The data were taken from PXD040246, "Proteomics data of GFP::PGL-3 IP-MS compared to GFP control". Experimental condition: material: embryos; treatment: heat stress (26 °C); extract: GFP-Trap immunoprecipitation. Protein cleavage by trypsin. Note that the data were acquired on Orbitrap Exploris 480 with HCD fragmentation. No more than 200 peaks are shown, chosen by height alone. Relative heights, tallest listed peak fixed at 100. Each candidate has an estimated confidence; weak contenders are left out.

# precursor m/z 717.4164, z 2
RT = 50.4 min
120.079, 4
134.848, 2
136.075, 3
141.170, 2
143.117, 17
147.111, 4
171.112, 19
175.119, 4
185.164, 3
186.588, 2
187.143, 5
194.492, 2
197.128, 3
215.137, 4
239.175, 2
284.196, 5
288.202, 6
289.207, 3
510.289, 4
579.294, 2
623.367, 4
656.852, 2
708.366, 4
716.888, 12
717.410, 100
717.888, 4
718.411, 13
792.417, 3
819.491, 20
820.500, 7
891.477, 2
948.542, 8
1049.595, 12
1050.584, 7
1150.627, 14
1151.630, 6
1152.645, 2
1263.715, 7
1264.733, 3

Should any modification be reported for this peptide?
Modifications to report: none.

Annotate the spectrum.
- y1, 147.11
- y4, 510.29
- y5, 623.37
- y7, 819.49
- y8, 948.54
- y9, 1049.60
- y10, 1150.63
- y11, 1263.72
- b2, 171.11
- b3, 284.20
- a2, 143.12
- precursor^2+, 717.41
- internal LT-28, 187.14
- internal PV, 197.13
- internal LT, 215.14
- immonium Y, 136.08
- y7 13C, 820.50
- y10 13C, 1151.63

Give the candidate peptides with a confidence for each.
AVLTTEPVISYLK
Confidence: 0.99

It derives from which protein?
F-box domain-containing protein (C39B5.2, Q9N5W7), residues 261 to 273.

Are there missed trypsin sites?
None.

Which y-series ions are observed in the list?
y1, y4, y5, y7, y8, y9, y10 and y11.